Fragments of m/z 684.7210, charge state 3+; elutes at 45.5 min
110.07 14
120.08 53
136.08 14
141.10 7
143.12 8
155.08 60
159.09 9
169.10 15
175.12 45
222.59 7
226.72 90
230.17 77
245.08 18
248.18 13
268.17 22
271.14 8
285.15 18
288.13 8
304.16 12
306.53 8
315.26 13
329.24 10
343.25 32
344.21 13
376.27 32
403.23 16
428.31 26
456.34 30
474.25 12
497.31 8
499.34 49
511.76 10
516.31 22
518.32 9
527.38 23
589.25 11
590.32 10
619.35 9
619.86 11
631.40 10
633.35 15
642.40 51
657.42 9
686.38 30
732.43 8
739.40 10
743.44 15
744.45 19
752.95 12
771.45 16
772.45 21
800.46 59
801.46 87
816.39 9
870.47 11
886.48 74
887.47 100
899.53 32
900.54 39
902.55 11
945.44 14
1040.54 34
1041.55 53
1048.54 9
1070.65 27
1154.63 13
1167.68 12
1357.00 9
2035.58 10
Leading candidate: [TMT6plex]-LLADEDPGLVGNLLVER
Confidence in the match: 0.99
Mods: a TMT 6/10/11-plex tag on the N-terminus | Chemical formula: C88[13C]4H155N22[15N]O29 | Calculated monoisotopic mass: 2051.1466 Da | Mass error: -2.6 ppm | Intensity explained: 36% | Order taken from the database: P7-G8, N12-L13
Fragment matches:
m/z 230.17: cleaved tag
m/z 886.48: b6
m/z 800.46: y7
m/z 642.40: b4
m/z 175.12: y1
m/z 1040.54: b8
m/z 343.25: b1
m/z 899.53: y8
m/z 456.34: b2
m/z 527.38: b3
m/z 268.17: int. PGL
m/z 516.31: y4
m/z 285.15: int. GNL
m/z 771.45: b5
m/z 403.23: y3
m/z 743.44: y6
m/z 315.26: a1
m/z 304.16: y2
m/z 271.14: int. VGN

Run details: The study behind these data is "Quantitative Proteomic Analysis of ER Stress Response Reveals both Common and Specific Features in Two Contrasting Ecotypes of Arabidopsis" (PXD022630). Sample organism: Arabidopsis thaliana. Sample conditions: material: whole seedlings. enzyme=trypsin. Acquisition: HCD on Q Exactive.